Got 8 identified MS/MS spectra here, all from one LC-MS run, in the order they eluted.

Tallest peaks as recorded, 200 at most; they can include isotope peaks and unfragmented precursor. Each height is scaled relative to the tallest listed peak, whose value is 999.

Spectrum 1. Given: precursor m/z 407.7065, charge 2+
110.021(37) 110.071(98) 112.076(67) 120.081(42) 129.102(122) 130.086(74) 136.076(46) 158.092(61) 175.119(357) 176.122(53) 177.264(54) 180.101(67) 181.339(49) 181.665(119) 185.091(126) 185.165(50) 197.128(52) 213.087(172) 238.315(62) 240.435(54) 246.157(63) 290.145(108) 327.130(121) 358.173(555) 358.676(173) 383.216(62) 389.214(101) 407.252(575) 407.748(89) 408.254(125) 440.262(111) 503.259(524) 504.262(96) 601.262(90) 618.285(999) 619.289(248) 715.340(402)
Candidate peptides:
  VPDNVDR (0.99)
Intensity explained: 68% | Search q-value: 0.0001 | Protein match: Polyphosphate kinase (ppk, P9WHV9) | Position in protein: 224-230 | Residues whose order the peaks leave open: none
Identified fragments:
mz,ion
175.12,y1 +R
290.15,y2 +D
389.21,y3 +V
503.26,y4 +N
618.29,y5 +D
715.34,y6 +P
358.17,y6++
197.13,b2 +VP
158.09,y1-NH3
601.26,y5-NH3
185.09,PD-CO internal
213.09,PD internal
327.13,PDN internal
176.12,y1 isotope
358.68,y6++ isotope
504.26,y4 isotope
619.29,y5 isotope

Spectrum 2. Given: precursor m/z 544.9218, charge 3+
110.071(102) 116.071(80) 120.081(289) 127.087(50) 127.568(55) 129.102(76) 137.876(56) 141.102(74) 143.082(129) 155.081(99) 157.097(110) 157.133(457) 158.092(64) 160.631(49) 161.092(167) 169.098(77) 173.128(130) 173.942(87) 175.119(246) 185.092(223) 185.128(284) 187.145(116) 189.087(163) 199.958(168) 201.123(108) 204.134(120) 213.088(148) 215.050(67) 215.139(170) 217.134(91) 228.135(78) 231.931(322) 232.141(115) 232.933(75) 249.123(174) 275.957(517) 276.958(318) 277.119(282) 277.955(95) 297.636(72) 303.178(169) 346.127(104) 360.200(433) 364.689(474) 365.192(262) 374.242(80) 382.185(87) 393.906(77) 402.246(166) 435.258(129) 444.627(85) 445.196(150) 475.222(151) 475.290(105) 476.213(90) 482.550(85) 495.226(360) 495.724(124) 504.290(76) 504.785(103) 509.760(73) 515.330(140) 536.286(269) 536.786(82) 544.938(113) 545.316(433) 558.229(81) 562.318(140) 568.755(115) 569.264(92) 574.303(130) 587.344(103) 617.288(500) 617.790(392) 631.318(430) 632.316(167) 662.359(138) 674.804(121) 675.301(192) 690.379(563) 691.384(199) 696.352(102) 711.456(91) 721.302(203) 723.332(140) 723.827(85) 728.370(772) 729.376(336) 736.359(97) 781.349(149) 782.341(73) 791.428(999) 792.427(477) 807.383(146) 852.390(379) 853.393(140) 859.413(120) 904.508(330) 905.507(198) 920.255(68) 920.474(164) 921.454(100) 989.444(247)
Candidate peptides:
  FEVTEDPSPGVDGQR (0.99)
Intensity explained: 24% | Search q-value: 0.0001 | Protein match: DUF3145 domain-containing protein (Rv2256c, O53530) | Position in protein: 89-103 | Residues whose order the peaks leave open: F1-E2, V3-D6, P7-S8, G10-V11
Identified fragments:
mz,ion
175.12,y1 +R
303.18,y2 +Q
360.20,y3 +G
475.22,y4 +D
631.32,y6 +GV
728.37,y7 +P
364.69,y7++
277.12,b2 +FE
721.30,b6
158.09,y1-NH3
249.12,a2
346.13,TED internal
445.20,VTED internal
120.08,imm(F)
365.19,y7++ isotope
632.32,y6 isotope
729.38,y7 isotope
Looks chimeric with: ALITGASTGIGK/2 at m/z 544.82, with b2 185.13, y2 204.13, y4 374.24, y5 475.29, y6 562.32, y8 690.38, y9 791.43, y10 904.51

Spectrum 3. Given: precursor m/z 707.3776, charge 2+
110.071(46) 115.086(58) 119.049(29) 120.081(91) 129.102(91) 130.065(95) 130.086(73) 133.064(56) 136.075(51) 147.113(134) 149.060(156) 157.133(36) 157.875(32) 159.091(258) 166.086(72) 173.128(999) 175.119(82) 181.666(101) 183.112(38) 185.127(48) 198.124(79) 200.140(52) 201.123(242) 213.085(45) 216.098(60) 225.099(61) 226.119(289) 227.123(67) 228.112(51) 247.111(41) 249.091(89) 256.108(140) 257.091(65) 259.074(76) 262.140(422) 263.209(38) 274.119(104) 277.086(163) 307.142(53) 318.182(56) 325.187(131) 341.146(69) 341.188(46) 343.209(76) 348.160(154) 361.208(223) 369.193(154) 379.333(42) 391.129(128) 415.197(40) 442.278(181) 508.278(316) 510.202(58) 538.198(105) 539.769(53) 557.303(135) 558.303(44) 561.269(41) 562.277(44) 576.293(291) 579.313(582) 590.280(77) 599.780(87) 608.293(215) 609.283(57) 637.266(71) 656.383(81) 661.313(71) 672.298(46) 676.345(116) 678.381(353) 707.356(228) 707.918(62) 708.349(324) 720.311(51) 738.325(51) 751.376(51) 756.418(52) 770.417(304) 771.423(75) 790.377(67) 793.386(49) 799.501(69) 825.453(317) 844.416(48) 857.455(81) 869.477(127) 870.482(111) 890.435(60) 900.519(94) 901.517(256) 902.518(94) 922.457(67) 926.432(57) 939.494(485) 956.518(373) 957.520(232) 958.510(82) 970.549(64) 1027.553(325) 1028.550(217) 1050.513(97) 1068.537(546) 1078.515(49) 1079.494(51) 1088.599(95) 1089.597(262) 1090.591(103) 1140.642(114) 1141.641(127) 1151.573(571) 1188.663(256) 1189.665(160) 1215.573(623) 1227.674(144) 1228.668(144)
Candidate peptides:
  WSLASVNVDVAPR (0.99)
Intensity explained: 24% | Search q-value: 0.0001 | Protein match: Uncharacterized protein Rv1324 (Rv1324, P9WG61) | Position in protein: 96-108 | Residues whose order the peaks leave open: N7-V8, A11-P12
Identified fragments:
mz,ion
175.12,y1 +R
343.21,y3 +AP
442.28,y4 +V
557.30,y5 +D
770.42,y7 +NV
869.48,y8 +V
956.52,y9 +S
1027.55,y10 +A
1140.64,y11 +L
1227.67,y12 +S
274.12,b2 +WS
857.46,b8
939.49,y9-NH3
256.11,b2-H2O
369.19,b3-H2O
159.09,imm(W)
558.30,y5 isotope
771.42,y7 isotope
870.48,y8 isotope
957.52,y9 isotope
1028.55,y10 isotope
1141.64,y11 isotope
1228.67,y12 isotope
Looks chimeric with: TVM[Oxidation]ENFVAFVDK/2 at m/z 708.35, with y1 147.11, b2 201.12, y2 262.14, b3 348.16, y3 361.21, y4 508.28, y5 579.31, y6 678.38, y7 825.45, y9 1068.54, y10 1215.57

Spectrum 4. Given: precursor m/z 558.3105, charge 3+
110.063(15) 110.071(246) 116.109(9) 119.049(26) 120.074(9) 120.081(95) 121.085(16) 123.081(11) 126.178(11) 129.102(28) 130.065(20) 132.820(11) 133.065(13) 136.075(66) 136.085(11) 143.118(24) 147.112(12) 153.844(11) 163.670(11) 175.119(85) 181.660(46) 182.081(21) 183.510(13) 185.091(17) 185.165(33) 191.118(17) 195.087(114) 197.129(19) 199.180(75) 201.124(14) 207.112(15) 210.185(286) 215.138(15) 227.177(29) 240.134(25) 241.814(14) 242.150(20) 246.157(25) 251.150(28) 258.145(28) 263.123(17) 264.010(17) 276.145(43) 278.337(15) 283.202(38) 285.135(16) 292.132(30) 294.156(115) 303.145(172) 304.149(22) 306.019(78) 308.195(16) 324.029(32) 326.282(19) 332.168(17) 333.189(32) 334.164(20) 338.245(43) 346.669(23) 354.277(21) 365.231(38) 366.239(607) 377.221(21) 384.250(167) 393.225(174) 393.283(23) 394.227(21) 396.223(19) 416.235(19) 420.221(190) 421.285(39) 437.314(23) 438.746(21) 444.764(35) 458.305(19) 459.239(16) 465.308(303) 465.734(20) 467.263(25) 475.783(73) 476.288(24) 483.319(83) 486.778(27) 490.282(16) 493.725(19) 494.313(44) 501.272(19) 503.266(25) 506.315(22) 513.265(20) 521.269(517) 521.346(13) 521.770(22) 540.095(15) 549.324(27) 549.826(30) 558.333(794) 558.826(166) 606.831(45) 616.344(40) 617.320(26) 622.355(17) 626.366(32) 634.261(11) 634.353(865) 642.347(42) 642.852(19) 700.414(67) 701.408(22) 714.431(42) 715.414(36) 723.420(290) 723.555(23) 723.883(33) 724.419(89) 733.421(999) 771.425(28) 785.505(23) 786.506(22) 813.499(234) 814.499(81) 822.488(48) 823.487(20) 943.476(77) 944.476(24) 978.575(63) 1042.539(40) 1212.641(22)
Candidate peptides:
  LLYAGLVGDHQLFAR (0.90)
Intensity explained: 12% | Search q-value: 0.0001 | Protein match: Glucose-6-phosphate 1-dehydrogenase 1 (zwf1, P9WN71) | Position in protein: 397-411 | Residues whose order the peaks leave open: G5-L6, G8-D9, H10-Q11
Identified fragments:
mz,ion
175.12,y1 +R
246.16,y2 +A
393.23,y3 +F
506.32,y4 +L
771.43,y6 +HQ
943.48,y8 +GD
1042.54,y9 +V
1212.64,y11 +GL
606.83,y11++
642.35,y12++ +A
227.18,b2 +LL
513.27,y9-NH3++
199.18,a2
110.07,imm(H)
120.08,imm(F)
136.08,imm(Y)
121.09,imm(F) isotope
394.23,y3 isotope
642.85,y12++ isotope
944.48,y8 isotope

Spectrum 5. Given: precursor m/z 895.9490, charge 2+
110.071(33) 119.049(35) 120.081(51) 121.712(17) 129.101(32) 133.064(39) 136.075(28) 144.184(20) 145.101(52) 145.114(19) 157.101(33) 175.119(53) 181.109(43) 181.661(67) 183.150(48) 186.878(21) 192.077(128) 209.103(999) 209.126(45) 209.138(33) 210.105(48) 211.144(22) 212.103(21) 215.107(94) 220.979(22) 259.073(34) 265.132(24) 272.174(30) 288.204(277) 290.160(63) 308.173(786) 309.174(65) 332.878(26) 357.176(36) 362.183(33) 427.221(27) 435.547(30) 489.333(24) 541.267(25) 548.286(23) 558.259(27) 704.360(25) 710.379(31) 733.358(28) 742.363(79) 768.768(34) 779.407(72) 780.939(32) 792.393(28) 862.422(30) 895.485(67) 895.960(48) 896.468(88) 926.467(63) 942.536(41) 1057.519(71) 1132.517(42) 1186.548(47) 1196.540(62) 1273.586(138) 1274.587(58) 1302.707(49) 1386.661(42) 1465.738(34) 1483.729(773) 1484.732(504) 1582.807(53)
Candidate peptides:
  AHVPLSEMFGYVGDLR (0.99)
Intensity explained: 74% | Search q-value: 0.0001 | Protein match: Elongation factor G (fusA, P9WNM7) | Position in protein: 652-667 | Residues whose order the peaks leave open: A1-H2, G10-D14
Identified fragments:
mz,ion
175.12,y1 +R
288.20,y2 +L
779.41,y7
926.47,y8 +F
1057.52,y9 +M
1186.55,y10 +E
1273.59,y11 +S
1386.66,y12 +L
1483.73,y13 +P
742.36,y13++
1582.81,y14 +V
209.10,b2 +AH
308.17,b3 +V
733.36,y13-H2O++
290.16,b3-H2O
181.11,a2
183.15,PL-CO internal
211.14,PL internal
427.22,PLSE internal
558.26,PLSEM internal
110.07,imm(H)
120.08,imm(F)
136.08,imm(Y)
210.11,b2 isotope
309.17,b3 isotope
1274.59,y11 isotope
1484.73,y13 isotope

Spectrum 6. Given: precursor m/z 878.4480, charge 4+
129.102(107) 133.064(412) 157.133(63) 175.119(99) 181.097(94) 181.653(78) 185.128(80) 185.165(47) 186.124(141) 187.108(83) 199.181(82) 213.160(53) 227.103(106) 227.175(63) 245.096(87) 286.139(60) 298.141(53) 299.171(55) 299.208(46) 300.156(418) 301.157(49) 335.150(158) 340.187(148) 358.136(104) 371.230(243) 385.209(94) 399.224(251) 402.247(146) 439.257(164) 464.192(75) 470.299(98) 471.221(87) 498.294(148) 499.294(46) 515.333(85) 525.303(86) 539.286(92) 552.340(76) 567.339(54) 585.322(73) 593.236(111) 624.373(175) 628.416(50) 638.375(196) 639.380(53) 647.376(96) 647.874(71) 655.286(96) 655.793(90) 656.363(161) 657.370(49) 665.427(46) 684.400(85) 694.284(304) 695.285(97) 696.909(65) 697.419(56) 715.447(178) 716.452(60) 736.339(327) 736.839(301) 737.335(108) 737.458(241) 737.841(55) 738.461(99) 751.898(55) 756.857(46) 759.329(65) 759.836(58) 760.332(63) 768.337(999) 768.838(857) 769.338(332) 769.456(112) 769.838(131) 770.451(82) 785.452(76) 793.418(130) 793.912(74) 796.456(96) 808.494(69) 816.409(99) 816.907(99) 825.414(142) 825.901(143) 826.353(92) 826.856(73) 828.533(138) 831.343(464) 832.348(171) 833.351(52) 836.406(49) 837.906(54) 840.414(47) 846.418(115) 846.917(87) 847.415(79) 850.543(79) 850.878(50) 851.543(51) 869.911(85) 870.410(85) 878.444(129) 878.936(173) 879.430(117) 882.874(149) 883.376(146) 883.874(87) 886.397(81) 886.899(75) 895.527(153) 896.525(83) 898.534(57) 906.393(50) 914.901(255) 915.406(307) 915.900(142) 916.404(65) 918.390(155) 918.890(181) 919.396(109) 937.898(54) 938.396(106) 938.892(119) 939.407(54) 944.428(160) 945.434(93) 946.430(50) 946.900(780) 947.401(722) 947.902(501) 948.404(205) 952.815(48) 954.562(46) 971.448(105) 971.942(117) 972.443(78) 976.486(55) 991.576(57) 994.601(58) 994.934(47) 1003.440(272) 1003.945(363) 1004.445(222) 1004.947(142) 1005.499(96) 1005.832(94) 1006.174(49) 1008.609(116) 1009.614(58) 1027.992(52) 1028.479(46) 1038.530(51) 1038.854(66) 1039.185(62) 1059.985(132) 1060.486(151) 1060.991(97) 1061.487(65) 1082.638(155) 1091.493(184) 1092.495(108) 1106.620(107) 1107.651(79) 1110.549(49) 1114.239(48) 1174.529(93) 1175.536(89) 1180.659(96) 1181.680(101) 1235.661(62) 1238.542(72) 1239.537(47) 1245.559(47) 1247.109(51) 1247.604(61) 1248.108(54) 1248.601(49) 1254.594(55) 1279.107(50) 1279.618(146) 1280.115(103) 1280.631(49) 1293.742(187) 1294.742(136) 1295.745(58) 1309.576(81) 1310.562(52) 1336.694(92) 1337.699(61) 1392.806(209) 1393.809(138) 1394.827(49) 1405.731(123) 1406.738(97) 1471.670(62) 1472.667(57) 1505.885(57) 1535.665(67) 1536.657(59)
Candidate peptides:
  LADVVSAIGKPELVIIGANDPEAM[Oxidation]FLHTEEC[Carbamidomethyl]R (0.99)
Intensity explained: 69% | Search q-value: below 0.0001 | Protein match: Adenosine kinase (adoK, P9WID5) | Position in protein: 129-160 | Residues whose order the peaks leave open: L1-A2, I8-K10, P11-E12, N19-D20, P21-E22
Identified fragments:
mz,ion
175.12,y1 +R
335.15,y2 +C[Carbamidomethyl]
464.19,y3 +E
593.24,y4 +E
694.28,y5 +T
831.34,y6 +H
944.43,y7 +L
1091.49,y8 +F
1238.54,y9 +M[Oxidation]
1309.58,y10 +A
655.29,y10++
1535.67,y12 +PE
768.34,y12++
882.87,y14++ +ND
918.39,y15++ +A
946.90,y16++ +G
1003.44,y17++ +I
1059.99,y18++ +I
1279.11,y22++
185.13,b2 +LA
300.16,b3 +D
399.22,b4 +V
498.29,b5 +V
585.32,b6 +S
656.36,b7 +A
954.56,b10 +IGK
1180.66,b12 +PE
1293.74,b13 +L
647.38,b13++
1392.81,b14 +V
696.91,b14++
1505.89,b15 +I
1174.53,y9-CH4SO
1471.67,y12-CH4SO
736.34,y12-CH4SO++
759.33,y12-H2O++
914.90,y16-CH4SO++
937.90,y16-H2O++
971.45,y17-CH4SO++
1027.99,y18-CH4SO++
1247.11,y22-CH4SO++
638.38,b13-H2O++
157.13,a2
371.23,a4
470.30,a5
878.44,prec++++
185.17,LV-CO internal
186.12,GK internal
187.11,VS internal
199.18,II-CO internal
213.16,LV internal
227.10,PE internal
227.18,II internal
286.14,ADV internal
298.14,PEA internal
299.21,IGK internal
340.19,PEL internal
358.14,GAND internal
385.21,ADVV internal
439.26,PELV internal
552.34,PELVI internal
665.43,PELVII internal
301.16,b3 isotope
499.29,b5 isotope
647.87,b13++ isotope
655.79,y10++ isotope
657.37,b7 isotope
695.29,y5 isotope
736.84,y12-CH4SO++ isotope
737.34,y12-CH4SO++ 2nd isotope
737.84,y12-CH4SO++ 3rd isotope
759.84,y12-H2O++ isotope
760.33,y12-H2O++ 2nd isotope
768.84,y12++ isotope
769.34,y12++ 2nd isotope
769.84,y12++ 3rd isotope
832.35,y6 isotope
833.35,y6 2nd isotope
883.38,y14++ isotope
883.87,y14++ 2nd isotope
915.41,y16-CH4SO++ isotope
915.90,y16-CH4SO++ 2nd isotope
916.40,y16-CH4SO++ 3rd isotope
918.89,y15++ isotope
919.40,y15++ 2nd isotope
938.40,y16-H2O++ isotope
938.89,y16-H2O++ 2nd isotope
945.43,y7 isotope
946.43,y7 2nd isotope
947.40,y16++ isotope
947.90,y16++ 2nd isotope
948.40,y16++ 3rd isotope
971.94,y17-CH4SO++ isotope
972.44,y17-CH4SO++ 2nd isotope
1003.95,y17++ isotope
1004.45,y17++ 2nd isotope
1004.95,y17++ 3rd isotope
1060.49,y18++ isotope
1060.99,y18++ 2nd isotope
1061.49,y18++ 3rd isotope
1092.50,y8 isotope
1175.54,y9-CH4SO isotope
1239.54,y9 isotope
1247.60,y22-CH4SO++ isotope
1248.11,y22-CH4SO++ 2nd isotope
1248.60,y22-CH4SO++ 3rd isotope
1279.62,y22++ isotope
1280.12,y22++ 2nd isotope
1294.74,b13 isotope
1295.75,b13 2nd isotope
1393.81,b14 isotope
1472.67,y12-CH4SO isotope
1536.66,y12 isotope

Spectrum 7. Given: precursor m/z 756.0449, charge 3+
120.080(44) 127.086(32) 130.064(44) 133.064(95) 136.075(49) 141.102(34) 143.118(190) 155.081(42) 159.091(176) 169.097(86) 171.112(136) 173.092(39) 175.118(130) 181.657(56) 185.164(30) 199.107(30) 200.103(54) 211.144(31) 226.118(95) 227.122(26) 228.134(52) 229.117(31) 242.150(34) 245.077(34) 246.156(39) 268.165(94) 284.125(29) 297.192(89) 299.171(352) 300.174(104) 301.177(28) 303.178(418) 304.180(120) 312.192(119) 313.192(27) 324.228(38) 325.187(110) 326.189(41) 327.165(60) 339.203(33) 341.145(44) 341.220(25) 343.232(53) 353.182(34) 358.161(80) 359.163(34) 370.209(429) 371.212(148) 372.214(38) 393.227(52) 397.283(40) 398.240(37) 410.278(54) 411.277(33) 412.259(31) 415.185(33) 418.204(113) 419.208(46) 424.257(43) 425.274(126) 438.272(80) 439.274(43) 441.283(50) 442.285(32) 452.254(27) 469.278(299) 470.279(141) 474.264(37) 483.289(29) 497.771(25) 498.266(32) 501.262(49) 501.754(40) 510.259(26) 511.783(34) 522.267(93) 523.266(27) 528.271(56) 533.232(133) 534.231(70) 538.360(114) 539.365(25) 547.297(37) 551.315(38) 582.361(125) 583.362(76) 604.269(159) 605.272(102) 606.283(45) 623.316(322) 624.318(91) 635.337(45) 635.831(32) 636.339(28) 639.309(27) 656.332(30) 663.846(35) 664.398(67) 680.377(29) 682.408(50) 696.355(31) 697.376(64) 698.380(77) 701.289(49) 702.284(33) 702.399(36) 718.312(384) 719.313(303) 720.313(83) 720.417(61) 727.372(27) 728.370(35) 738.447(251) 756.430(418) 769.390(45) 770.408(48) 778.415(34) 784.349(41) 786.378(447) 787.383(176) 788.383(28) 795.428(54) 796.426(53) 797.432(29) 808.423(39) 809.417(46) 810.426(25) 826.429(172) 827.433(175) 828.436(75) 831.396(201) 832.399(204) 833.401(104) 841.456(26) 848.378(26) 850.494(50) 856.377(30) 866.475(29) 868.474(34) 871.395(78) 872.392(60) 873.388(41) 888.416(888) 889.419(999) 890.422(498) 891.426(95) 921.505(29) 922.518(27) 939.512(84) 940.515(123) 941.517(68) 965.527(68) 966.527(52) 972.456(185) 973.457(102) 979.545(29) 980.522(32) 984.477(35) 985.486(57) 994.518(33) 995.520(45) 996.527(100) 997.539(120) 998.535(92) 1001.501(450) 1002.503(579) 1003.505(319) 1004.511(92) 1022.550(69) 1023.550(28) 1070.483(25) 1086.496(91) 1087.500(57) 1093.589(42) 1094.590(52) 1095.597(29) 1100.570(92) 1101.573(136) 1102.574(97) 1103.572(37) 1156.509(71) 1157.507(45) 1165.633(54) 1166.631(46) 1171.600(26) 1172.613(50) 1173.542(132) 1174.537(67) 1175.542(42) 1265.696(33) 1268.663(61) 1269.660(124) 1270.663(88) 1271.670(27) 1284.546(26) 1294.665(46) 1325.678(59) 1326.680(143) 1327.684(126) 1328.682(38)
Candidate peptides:
  TPLIISGPADGASNWYTEFAR (0.99)
Intensity explained: 21% | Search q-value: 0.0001 | Protein match: Protein translocase subunit SecA 1 (secA1, P9WGP5) | Position in protein: 220-240 | Residues whose order the peaks leave open: T1-P2, S6-G7, P8-A9
Identified fragments:
mz,ion
175.12,y1 +R
246.16,y2 +A
393.23,y3 +F
522.27,y4 +E
623.32,y5 +T
786.38,y6 +Y
972.46,y7 +W
1086.50,y8 +N
1173.54,y9 +S
199.11,b2 +TP
312.19,b3 +L
425.27,b4 +I
538.36,b5 +I
682.41,b7 +SG
850.49,b9 +PA
965.53,b10 +D
1022.55,b11 +G
1093.59,b12 +A
1294.67,b14 +SN
606.28,y5-NH3
1156.51,y9-NH3
784.35,y14-NH3++
856.38,y16-NH3++
664.40,b7-H2O
171.11,a2
397.28,a4
226.12,GPA internal
284.13,PAD internal
324.23,PLI internal
341.15,GPAD internal
120.08,imm(F)
136.08,imm(Y)
159.09,imm(W)
227.12,GPA internal isotope
313.19,b3 isotope
523.27,y4 isotope
539.37,b5 isotope
624.32,y5 isotope
787.38,y6 isotope
788.38,y6 2nd isotope
966.53,b10 isotope
973.46,y7 isotope
1023.55,b11 isotope
1087.50,y8 isotope
1094.59,b12 isotope
1095.60,b12 2nd isotope
1157.51,y9-NH3 isotope
1174.54,y9 isotope
1175.54,y9 2nd isotope
Looks chimeric with: AVQAVLDEIGPAVIGLNADDQR/3 at m/z 755.40, with b3 299.17, y2 303.18, b4 370.21, y3 418.20, b5 469.28, y4 533.23, b6 582.36, y5 604.27, y6 718.31, b8 826.43, y7 831.40, y8 888.42, b9 939.51, y9 1001.50, y10 1100.57, y11 1171.60, y12 1268.66, y13 1325.68

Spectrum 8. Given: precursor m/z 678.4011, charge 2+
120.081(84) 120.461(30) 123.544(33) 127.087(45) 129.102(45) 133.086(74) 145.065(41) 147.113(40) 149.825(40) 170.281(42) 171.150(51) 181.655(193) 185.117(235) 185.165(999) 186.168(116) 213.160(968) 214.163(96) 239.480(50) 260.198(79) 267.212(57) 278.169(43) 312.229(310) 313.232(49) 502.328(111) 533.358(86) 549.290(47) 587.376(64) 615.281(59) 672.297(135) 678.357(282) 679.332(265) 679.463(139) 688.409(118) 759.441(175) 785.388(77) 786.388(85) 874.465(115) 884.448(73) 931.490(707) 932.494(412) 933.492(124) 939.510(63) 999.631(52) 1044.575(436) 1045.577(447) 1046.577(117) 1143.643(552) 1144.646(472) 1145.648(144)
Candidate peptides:
  IVVLGDAWELLK (0.99)
Intensity explained: 73% | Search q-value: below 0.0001 | Protein match: Glutamate--tRNA ligase (gltX, P9WFV9) | Position in protein: 373-384 | Residues whose order the peaks leave open: I1-V2, E9-L10
Identified fragments:
mz,ion
147.11,y1 +K
260.20,y2 +L
502.33,y4 +EL
688.41,y5 +W
759.44,y6 +A
874.47,y7 +D
931.49,y8 +G
1044.58,y9 +L
1143.64,y10 +V
213.16,b2 +IV
312.23,b3 +V
129.10,y1-H2O
185.17,a2
186.17,a2 isotope
214.16,b2 isotope
313.23,b3 isotope
932.49,y8 isotope
933.49,y8 2nd isotope
1045.58,y9 isotope
1046.58,y9 2nd isotope
1144.65,y10 isotope
1145.65,y10 2nd isotope

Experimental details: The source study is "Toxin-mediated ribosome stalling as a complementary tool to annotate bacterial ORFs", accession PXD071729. Species sampled: Mycobacterium tuberculosis H37Rv. The protease here was trypsin. The peptides were measured on Orbitrap Eclipse.